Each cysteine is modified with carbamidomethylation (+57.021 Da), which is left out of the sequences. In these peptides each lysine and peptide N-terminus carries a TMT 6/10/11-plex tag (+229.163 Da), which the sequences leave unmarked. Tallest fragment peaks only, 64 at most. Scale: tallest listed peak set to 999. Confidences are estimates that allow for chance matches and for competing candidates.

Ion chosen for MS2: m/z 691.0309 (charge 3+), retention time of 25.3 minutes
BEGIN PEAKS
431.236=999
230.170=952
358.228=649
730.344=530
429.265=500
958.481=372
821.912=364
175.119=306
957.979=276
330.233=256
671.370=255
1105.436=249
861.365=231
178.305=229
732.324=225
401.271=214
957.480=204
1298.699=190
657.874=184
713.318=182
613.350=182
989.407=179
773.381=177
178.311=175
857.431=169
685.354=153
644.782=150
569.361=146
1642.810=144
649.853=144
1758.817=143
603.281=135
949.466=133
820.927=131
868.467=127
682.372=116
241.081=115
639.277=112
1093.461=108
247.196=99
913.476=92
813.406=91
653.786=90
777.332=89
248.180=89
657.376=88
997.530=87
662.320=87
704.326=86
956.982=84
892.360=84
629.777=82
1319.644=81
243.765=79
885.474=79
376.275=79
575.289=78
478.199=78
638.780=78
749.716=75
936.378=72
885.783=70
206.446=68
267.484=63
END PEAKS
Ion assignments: 175.119 is y1 +R, 431.236 is y4 +GQA, 730.344 is y7 +PSD, 1298.699 is y10 +PNK, 649.853 is y10(2+), 1642.810 is y13 +PSC, 821.912 is y13(2+), 857.431 is y14(2+) +A, 358.228 is b1 +Q, 429.265 is b2 +A, 613.350 is b4 +PS, 773.381 is b5 +C, 671.370 is b8(2+) +PNK, 820.927 is b11(2+) +PSD, 713.318 is y7-17, 330.233 is a1, 401.271 is a2, 685.354 is precursor-17(3+), 569.361 is int PNK, 657.376 is int KPSD, 868.467 is int PNKPSD, 913.476 is int PSCPNK, 230.170 is whole tag
Rank 1: QAPSCPNKPSDGQAR [near certain, 99%]
Modified residues: only the fixed ones; Chemical formula: C80[13C]8H145N25[15N]2O28S; Precursor mass error: +1.3 ppm; Explained intensity: 57%; Bond coverage: 7 of 14; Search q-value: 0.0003; Source protein: Leiomodin-1 (Lmod1, Q8BVA4); Taxon: Mus musculus; Stretches of unproven order: P3-S4, P6-K8, P9-D11, G12-A14

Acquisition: The sample was obtained from Mus musculus. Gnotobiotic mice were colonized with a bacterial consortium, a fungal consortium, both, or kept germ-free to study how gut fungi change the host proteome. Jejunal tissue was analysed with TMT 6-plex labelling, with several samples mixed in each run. Peptides were produced with trypsin as the protease. Acquired on Orbitrap Fusion Lumos with HCD.